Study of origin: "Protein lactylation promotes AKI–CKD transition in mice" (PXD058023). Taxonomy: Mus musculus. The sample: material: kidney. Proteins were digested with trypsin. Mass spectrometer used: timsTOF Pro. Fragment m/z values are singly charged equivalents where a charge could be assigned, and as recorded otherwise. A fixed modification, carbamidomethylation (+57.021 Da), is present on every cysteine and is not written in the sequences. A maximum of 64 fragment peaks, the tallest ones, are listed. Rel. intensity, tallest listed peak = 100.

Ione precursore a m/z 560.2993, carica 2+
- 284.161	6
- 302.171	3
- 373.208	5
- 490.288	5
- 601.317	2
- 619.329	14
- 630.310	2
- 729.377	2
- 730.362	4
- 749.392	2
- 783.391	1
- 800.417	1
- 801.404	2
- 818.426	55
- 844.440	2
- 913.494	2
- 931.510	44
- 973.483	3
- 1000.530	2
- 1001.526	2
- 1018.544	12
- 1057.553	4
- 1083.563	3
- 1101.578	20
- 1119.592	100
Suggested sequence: TSLAQEK[hydroxyisobutyryl]EK (prob. 0.90)
Modifications: hydroxyisobutyrylation on K7
Calculated mass: 1118.5819 Da
Precursor error: +1.9 ppm
Bonds covered: 8 of 8
Protein's organism: Mus musculus
Precursor neutral mass: 1118.584 Da
Peak identities: 1119.592 prec, 818.426 y6, 931.510 y7, 619.329 y4, 1018.544 y8, 284.161 b3-H2O, 373.208 b4, 490.288 y3, 730.362 y5-NH3, 302.171 b3, 973.483 b8, 801.404 y6-NH3, 844.440 b7, 630.310 b6, 601.317 y4-H2O, 1000.530 y8-H2O, 913.494 y7-H2O, 729.377 y5-H2O, 800.417 y6-H2O